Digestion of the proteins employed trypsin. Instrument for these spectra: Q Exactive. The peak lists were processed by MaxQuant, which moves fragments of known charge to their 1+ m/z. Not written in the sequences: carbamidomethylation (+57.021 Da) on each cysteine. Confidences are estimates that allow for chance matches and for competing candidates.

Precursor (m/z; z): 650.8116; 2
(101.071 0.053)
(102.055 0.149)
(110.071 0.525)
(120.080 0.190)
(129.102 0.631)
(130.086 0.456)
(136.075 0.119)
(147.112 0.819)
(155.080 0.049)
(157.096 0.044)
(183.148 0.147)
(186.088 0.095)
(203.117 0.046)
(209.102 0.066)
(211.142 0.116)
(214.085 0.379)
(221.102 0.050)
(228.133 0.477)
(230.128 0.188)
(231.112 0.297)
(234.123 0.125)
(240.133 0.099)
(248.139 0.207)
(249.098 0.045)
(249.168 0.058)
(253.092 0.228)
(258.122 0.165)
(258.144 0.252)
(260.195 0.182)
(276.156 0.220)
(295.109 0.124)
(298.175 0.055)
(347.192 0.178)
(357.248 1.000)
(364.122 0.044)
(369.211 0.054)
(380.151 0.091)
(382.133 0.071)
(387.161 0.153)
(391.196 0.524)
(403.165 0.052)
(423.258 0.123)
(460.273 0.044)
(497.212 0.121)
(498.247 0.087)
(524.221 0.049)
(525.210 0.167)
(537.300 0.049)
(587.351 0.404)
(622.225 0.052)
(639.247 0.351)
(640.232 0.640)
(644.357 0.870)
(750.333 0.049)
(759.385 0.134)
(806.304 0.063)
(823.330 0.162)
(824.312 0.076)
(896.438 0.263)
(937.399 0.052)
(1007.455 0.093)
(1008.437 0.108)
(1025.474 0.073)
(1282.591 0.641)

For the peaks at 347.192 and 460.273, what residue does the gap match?
The gap comes to 113.081. The residue that fits is leucine or isoleucine (L/I), residue mass 113.084.

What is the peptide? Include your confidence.
  QFEHDPSLAEK	0.99

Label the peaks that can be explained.
a1 = 101.071; immonium E = 102.055; immonium H = 110.071; immonium F = 120.080; y1-H2O = 129.102; y1-NH3 = 130.086; y1 = 147.112; a2 = 248.139; internal HD = 253.092; b2-H2O = 258.122; y2-H2O = 258.144; y2 = 276.156; internal PSL = 298.175; y3 = 347.192; internal EHD-H2O = 364.122; internal PSLA = 369.211; internal EHD = 382.133; b3-H2O = 387.161; y4 = 460.273; b4-H2O = 524.221; b4-NH3 = 525.210; b5-H2O = 639.247; b5-NH3 = 640.232; y6 = 644.357; y7 = 759.385; b7-H2O = 823.330; b7-NH3 = 824.312; y8 = 896.438; b8-NH3 = 937.399; b9-H2O = 1007.455; b9-NH3 = 1008.437; b9 = 1025.474